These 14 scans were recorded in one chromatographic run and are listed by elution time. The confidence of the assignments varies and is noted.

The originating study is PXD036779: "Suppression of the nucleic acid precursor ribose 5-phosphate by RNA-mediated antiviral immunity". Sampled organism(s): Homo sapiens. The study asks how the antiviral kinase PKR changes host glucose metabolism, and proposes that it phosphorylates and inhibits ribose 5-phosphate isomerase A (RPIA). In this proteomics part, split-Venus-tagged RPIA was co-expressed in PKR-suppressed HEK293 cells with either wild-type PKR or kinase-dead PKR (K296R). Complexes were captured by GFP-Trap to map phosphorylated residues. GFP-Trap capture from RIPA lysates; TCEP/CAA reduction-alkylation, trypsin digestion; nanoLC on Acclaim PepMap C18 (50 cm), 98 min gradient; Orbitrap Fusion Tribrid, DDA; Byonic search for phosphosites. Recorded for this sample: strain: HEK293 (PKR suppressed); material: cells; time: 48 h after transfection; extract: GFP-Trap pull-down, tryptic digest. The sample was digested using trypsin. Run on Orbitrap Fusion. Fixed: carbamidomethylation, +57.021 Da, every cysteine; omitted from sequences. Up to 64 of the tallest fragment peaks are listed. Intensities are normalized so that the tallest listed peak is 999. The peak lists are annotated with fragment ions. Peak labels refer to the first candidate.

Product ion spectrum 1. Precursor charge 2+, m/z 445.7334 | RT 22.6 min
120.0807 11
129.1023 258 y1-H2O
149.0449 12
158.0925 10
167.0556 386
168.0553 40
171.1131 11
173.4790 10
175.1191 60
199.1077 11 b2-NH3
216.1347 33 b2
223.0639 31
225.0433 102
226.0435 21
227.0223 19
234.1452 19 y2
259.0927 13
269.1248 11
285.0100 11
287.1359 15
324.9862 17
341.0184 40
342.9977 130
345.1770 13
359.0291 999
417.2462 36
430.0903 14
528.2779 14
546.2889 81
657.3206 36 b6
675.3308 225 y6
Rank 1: SKQSEPSK
Confidence in the match: 0.45
Competing matches: LTEEELR with an M+1 precursor, 0.30

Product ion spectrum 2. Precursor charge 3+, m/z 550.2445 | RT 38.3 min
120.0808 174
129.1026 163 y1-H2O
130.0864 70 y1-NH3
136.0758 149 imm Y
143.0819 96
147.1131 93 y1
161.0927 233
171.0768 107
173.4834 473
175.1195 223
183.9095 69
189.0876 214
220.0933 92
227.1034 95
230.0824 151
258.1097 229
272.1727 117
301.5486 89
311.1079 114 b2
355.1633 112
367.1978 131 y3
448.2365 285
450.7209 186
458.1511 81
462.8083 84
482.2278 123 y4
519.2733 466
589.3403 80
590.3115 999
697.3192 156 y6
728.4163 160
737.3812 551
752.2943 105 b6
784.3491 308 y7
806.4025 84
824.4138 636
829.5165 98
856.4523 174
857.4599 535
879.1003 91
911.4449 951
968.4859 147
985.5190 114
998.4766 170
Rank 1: YM(+15.99)SPEQISSQDYGK
Confidence in the match: 0.90
Competing matches: n/a
Precursor error: +1.8 ppm
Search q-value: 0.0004
Protein's organism: Homo sapiens

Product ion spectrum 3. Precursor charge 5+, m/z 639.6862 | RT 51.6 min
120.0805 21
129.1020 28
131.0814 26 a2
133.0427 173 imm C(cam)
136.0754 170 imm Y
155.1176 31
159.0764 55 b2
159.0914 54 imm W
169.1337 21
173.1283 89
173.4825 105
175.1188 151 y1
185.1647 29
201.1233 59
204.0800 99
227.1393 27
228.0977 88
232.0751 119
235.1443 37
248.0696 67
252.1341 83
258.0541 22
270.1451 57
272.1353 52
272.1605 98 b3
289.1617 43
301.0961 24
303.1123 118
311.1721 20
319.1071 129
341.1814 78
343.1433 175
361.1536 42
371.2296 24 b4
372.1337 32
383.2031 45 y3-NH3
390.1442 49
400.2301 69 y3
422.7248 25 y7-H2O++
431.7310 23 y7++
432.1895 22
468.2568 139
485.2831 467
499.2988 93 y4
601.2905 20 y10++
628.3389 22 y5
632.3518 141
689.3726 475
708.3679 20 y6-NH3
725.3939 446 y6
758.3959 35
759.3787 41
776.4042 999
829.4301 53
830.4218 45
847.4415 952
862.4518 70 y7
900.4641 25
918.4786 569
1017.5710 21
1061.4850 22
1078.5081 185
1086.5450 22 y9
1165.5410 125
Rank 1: TGLVYDQNMM(+15.99)NHCNLWDSHHPEVPQR
Confidence in the match: 0.45
Competing matches: TGLVYDQNM(+15.99)MNHCNLWDSHHPEVPQR, 0.40
Protein's organism: Homo sapiens

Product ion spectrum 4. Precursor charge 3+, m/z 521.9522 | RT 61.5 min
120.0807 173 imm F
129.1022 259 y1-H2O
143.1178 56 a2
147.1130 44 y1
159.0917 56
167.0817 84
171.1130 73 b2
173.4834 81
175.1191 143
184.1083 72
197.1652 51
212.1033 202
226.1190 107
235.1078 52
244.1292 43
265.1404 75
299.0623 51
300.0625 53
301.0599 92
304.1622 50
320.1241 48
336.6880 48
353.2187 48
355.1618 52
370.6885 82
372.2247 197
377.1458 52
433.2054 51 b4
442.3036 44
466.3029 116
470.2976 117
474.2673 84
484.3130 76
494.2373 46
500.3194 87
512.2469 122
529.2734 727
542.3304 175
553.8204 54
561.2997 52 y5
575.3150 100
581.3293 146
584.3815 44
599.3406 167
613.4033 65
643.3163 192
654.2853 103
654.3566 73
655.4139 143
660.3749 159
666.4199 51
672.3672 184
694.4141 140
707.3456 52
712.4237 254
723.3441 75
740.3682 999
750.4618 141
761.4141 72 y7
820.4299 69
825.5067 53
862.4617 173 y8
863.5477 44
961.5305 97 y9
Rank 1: IGDFGLVTSLKNDGK
Confidence in the match: 0.90
Competing matches: n/a
Precursor error: +2.8 ppm
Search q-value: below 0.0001
Protein's organism: Homo sapiens

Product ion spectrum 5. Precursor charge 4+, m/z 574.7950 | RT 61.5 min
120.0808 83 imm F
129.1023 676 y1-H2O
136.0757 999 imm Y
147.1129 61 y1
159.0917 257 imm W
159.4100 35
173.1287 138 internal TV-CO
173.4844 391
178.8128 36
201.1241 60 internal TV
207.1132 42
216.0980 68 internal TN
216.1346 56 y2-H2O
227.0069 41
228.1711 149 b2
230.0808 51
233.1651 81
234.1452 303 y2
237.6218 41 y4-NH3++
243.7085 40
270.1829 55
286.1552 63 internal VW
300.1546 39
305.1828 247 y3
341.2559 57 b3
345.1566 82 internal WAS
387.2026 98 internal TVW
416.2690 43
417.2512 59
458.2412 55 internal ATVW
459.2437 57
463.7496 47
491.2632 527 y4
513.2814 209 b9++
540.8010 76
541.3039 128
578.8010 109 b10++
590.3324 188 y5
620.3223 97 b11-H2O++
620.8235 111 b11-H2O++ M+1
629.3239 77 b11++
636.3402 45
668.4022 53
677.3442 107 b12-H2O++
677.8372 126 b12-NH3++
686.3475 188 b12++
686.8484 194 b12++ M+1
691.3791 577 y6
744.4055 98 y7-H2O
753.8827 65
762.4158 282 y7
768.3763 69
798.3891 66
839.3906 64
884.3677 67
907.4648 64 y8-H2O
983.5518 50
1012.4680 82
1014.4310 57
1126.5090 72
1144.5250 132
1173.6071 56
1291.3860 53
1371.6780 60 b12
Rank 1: VKLFTAHNNMTNYATVWASK
Confidence in the match: 0.99
Competing matches: n/a
Precursor error: +1.7 ppm
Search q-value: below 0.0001
Protein's organism: Homo sapiens

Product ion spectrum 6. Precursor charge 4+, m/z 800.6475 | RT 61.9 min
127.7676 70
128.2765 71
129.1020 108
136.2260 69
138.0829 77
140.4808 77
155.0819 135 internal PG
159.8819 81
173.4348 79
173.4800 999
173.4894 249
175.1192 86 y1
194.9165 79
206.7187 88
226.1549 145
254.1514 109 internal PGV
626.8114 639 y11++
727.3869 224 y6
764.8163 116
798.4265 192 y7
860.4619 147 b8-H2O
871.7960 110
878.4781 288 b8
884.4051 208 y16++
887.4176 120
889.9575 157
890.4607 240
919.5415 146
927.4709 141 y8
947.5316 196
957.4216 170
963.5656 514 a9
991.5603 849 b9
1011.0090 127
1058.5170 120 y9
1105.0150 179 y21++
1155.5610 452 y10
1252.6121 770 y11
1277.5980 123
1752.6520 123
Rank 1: TPPRDLPTIPGVTSPSSDEPPMEASQSHLR
Confidence in the match: 0.90
Competing matches: n/a
Precursor error: -0.2 ppm
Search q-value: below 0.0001
Protein's organism: Homo sapiens

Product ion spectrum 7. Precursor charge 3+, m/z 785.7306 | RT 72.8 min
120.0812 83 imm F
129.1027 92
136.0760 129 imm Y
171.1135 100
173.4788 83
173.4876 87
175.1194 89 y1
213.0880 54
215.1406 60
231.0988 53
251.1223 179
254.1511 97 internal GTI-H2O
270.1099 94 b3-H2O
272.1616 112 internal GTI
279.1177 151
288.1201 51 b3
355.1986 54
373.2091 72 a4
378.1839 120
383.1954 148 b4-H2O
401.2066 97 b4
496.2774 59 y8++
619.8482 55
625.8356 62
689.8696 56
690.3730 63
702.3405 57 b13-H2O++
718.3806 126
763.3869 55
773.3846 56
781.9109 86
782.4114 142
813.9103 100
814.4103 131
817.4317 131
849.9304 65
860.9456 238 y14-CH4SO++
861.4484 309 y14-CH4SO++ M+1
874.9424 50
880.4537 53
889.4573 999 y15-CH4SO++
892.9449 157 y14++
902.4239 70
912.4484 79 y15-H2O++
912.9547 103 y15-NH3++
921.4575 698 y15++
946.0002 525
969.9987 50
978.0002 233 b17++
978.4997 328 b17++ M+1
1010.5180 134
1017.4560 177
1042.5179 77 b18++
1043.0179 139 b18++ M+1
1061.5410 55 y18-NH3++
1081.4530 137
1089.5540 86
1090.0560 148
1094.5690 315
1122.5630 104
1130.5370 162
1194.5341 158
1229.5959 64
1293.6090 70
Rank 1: TDALLGEFRM(+15.99)DVGTIYREPR
Confidence in the match: 0.90
Competing matches: n/a
Precursor error: +0.5 ppm
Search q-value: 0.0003
Protein's organism: Homo sapiens

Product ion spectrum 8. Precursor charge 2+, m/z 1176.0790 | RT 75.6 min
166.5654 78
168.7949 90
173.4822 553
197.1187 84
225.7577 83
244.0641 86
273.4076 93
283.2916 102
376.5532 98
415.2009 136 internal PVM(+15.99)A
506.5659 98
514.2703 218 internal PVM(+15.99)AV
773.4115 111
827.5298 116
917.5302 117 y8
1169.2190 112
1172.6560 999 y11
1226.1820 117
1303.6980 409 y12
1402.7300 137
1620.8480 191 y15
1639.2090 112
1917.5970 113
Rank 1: STSDGSPVM(+15.99)AVMPGTTDTIQVLK
Confidence in the match: 0.55
Competing matches: n/a

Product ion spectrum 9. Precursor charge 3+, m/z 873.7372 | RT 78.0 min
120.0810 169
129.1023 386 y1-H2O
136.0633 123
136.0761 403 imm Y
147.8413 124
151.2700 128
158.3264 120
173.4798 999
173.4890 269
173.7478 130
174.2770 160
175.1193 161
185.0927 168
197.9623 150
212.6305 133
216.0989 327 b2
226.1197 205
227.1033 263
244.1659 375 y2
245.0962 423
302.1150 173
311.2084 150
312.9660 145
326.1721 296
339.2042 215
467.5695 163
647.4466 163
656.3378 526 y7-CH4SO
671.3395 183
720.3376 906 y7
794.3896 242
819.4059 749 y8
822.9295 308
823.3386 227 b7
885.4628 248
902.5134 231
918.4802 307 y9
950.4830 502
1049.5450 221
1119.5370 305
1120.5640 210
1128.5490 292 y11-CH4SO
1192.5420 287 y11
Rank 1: SQM(+15.99)ESMLISGYALNCVVGSQGM(+15.99)PK
Confidence in the match: 0.45
Competing matches: SQMESM(+15.99)LISGYALNCVVGSQGM(+15.99)PK, 0.45
Protein's organism: Homo sapiens

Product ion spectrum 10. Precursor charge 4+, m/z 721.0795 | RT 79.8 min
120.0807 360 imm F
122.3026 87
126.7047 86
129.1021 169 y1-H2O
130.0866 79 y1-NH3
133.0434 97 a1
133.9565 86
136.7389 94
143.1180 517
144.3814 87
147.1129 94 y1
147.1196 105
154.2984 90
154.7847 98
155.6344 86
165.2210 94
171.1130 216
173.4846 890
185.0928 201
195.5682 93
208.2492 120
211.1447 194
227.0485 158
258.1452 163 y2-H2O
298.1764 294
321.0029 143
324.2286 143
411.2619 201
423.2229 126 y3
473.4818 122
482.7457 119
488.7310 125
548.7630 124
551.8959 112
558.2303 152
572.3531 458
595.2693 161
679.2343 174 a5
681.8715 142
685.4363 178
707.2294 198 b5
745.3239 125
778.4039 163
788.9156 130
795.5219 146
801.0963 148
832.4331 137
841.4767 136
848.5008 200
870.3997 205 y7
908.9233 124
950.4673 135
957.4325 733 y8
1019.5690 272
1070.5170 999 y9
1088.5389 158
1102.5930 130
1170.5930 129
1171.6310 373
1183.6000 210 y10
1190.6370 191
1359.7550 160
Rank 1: CM(+15.99)FDHPDADKTLNHLISGFENFEK
Confidence in the match: 0.90
Competing matches: n/a
Precursor error: +1.4 ppm
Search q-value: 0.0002
Protein's organism: Homo sapiens

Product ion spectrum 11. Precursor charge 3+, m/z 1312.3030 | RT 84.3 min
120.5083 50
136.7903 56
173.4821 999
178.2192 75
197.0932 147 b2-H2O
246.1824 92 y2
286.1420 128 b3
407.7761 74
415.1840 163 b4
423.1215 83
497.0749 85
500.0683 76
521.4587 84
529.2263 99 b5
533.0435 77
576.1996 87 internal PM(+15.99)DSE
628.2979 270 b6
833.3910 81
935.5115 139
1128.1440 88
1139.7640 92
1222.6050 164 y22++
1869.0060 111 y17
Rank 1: (+42.01)-TAAENVCYTLINVPM(+15.99)DSEPPSEISLKNDLEKGDVK
Confidence in the match: 0.60
Competing matches: n/a

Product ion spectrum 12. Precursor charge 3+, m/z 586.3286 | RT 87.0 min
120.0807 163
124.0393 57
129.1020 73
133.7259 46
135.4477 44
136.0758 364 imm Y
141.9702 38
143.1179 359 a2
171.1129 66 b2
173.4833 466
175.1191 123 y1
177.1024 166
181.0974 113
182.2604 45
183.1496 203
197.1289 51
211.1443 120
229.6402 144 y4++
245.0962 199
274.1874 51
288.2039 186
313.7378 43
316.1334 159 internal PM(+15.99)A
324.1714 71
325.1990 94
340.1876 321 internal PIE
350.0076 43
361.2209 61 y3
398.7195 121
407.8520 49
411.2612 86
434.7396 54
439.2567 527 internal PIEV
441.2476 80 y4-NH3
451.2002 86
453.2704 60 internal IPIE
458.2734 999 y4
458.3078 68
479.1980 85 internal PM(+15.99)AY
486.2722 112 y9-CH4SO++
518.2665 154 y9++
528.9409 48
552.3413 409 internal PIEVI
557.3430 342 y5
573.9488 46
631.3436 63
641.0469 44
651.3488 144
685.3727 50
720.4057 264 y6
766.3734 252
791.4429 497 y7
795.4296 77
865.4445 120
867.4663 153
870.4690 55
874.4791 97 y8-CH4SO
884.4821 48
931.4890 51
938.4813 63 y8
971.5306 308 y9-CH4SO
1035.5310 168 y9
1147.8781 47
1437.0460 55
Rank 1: GIPIEVIPM(+15.99)AYVPVSR
Confidence in the match: 0.99
Competing matches: n/a
Precursor error: +2.6 ppm
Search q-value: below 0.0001
Protein's organism: Homo sapiens

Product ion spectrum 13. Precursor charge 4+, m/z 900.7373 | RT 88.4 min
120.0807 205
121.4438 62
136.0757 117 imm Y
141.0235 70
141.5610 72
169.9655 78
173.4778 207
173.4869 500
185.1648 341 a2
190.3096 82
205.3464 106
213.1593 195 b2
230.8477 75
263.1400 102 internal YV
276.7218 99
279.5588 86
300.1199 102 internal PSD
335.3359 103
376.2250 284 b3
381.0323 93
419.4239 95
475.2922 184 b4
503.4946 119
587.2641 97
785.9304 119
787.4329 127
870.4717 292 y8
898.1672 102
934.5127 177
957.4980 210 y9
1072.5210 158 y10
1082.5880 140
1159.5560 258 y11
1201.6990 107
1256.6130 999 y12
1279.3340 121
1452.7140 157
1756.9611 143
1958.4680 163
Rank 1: VIYVLPMLTIKEDKGTGVVTSVPSDSPDDIAALR
Confidence in the match: 0.60
Competing matches: n/a

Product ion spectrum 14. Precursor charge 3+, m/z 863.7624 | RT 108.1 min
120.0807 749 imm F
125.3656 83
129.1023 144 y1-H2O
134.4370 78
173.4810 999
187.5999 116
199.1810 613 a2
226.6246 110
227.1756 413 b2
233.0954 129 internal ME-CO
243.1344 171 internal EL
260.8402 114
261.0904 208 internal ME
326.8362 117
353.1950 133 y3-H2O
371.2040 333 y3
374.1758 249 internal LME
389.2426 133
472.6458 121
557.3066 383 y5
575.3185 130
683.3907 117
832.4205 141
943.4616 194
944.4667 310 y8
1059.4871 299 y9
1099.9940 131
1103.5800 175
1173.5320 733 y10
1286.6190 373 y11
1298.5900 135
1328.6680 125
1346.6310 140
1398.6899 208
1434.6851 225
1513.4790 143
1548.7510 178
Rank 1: LLMELEEALNFINDCNISVHSK
Confidence in the match: 0.90
Competing matches: n/a
Precursor error: +1.5 ppm
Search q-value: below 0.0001
Protein's organism: Homo sapiens